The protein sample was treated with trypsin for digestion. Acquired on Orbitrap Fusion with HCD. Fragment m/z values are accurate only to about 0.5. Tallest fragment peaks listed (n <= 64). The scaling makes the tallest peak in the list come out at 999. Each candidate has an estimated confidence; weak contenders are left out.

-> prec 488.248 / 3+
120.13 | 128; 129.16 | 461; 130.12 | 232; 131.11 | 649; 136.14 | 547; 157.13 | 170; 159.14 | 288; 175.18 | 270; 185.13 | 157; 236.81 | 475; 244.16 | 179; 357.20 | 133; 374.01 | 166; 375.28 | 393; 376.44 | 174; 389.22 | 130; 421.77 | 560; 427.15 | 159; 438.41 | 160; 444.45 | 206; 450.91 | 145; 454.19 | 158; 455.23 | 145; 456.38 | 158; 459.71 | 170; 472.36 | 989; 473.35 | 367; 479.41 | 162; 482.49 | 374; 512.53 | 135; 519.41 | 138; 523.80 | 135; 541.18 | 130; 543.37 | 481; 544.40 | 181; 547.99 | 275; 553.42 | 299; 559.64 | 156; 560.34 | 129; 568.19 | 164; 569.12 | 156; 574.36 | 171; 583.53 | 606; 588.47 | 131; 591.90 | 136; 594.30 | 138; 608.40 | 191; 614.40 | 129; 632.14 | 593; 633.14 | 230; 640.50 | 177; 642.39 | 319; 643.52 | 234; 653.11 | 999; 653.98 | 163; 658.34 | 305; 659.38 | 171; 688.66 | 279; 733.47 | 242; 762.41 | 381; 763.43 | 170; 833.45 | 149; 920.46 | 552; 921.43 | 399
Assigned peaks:
a2	131.11
Imm-Y	136.14
y1-H2O	157.13
b2	159.14
y1	175.18
y4²⁺	236.81
y3	375.28
y4	472.36
y4 isotope	473.35
parent-H2O³⁺	482.49
y5	543.37
y5 isotope	544.40
y10²⁺	588.47
b6	642.39
y11²⁺	653.11
y6	658.34
y6 isotope	659.38
y12²⁺	688.66
b8	920.46
b8 isotope	921.43
Best candidate: SAERPTYDAPTVR 0.99
Elemental formula: C62H99N19O22
Cleavages seen: 9 of 12